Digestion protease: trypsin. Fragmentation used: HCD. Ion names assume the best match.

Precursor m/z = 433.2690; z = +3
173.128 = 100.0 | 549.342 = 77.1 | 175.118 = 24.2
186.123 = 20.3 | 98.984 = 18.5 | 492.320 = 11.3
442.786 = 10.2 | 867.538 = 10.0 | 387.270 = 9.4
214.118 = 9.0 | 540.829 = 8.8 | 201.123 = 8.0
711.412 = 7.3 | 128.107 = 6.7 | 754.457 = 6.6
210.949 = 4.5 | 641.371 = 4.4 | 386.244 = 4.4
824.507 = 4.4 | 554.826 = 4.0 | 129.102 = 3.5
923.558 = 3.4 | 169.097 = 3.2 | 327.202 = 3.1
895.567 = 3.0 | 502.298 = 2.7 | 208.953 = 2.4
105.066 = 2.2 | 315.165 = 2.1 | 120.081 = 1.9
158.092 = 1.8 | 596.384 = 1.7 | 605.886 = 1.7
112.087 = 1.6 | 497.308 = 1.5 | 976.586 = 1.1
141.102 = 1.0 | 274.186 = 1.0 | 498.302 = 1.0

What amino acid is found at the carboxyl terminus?
Arginine, R.

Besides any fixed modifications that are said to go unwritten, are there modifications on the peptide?
No, nothing to report.

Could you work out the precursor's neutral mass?
In daltons, 1296.785, from (m/z − 1.00728) × 3.

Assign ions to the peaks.
175.118 (y1 +R), 274.186 (y2 +V), 387.270 (y3 +I), 502.298 (y4 +D), 386.244 (y6(2+) +IR), 442.786 (y7(2+) +L), 492.320 (y8(2+) +V), 549.342 (y9(2+) +N), 605.886 (y10(2+) +I), 201.123 (b2 +SI), 315.165 (b3 +N), 158.092 (y1-NH3), 641.371 (y5-NH3), 754.457 (y6-NH3), 867.538 (y7-NH3), 540.829 (y9-NH3(2+)), 173.128 (a2), 186.123 (int. NV-CO), 214.118 (int. NV), 327.202 (int. INV), 498.302 (int. LIRD), 112.087 (Imm-R-NH3)

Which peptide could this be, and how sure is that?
{"SINVLIRDIVR": "very strong"}

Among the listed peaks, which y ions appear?
y1, y2, y3, y4, y6, y7, y8, y9 and y10.